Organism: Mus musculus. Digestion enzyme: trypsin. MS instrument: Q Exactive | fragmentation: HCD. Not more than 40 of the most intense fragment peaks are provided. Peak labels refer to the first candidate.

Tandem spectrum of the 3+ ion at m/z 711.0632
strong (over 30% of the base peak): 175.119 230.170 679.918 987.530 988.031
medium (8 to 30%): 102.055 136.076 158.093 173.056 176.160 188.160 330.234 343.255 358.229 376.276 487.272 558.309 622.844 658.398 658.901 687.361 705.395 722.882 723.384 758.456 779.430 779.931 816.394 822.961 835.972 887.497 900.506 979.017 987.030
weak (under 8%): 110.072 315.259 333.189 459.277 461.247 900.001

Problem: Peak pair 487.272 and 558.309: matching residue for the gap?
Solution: The distance between the peaks is 71.037, which fits the residue mass of alanine (A), 71.037.

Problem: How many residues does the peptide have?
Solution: A total of 15 residues.

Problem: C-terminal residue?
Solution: Arginine, i.e. R.

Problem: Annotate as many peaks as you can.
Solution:
intact tag: 230.170
y1: 175.119
b1: 358.229
b2: 487.272
b9²⁺ isotope: 723.384
b10²⁺ isotope: 779.931
b9²⁺: 722.882
b10²⁺: 779.430
y7: 758.456
y10²⁺ isotope: 658.901
y1-NH3: 158.093
b3: 558.309
y10²⁺: 658.398
a1: 330.234
b7²⁺: 622.844
b5: 816.394
y13²⁺: 822.961
y8: 887.497
b12²⁺ isotope: 900.506
b11²⁺: 835.972
Imm-E: 102.055
b12²⁺: 900.001
a2: 459.277
y3: 333.189
y4: 461.247

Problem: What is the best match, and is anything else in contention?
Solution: [+229.1629]-QEAEEAK[+229.1629]EALLQASR (99%)